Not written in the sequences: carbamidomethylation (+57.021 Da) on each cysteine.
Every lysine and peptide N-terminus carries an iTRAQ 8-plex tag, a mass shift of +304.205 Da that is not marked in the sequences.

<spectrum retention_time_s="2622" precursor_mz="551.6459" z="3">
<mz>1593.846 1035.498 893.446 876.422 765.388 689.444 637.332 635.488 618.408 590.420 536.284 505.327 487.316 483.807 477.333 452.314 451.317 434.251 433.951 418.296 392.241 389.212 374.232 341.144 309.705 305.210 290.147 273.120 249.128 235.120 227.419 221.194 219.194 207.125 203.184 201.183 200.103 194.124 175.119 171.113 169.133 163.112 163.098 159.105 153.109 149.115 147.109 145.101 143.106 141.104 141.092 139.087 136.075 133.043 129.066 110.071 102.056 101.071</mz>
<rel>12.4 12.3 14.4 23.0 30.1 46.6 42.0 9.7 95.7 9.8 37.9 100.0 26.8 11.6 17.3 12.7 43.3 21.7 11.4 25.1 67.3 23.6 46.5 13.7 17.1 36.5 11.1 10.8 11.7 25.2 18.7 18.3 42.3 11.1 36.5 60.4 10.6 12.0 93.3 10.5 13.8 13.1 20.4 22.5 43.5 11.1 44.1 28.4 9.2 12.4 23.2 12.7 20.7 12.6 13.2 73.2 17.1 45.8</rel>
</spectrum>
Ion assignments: 175.119 y1, 290.147 y2, 389.212 y3, 536.284 y4, 637.332 y5, 765.388 y6, 893.446 y7, 392.241 b1, 505.327 b2, 618.408 b3, 689.444 b4, 273.120 y2-17, 876.422 y7-17, 487.316 b2-18, 477.333 a2, 590.420 a3, 200.103 internal AQ, 101.071 immonium Q, 305.210 whole tag
Candidate: SLLAAQQTFVDR
Est. probability: 99%
Modifications: only the fixed ones | Calculated mass: 1651.9200 Da | Precursor error: -2.5 ppm | Matched intensity: 46% | Bonds covered: 11 of 11 | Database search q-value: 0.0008 | Neutral mass: 1651.916 Da

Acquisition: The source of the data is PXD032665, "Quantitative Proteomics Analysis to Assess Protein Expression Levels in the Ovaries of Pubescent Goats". In terms of species, the sample is from Capra hircus. Recorded for this sample: strain: Anhui white goat; material: ovary; itraq mix: prepubertal and pubertal ovaries. Digestion protease: trypsin. The mass spectrometer was Q Exactive HF.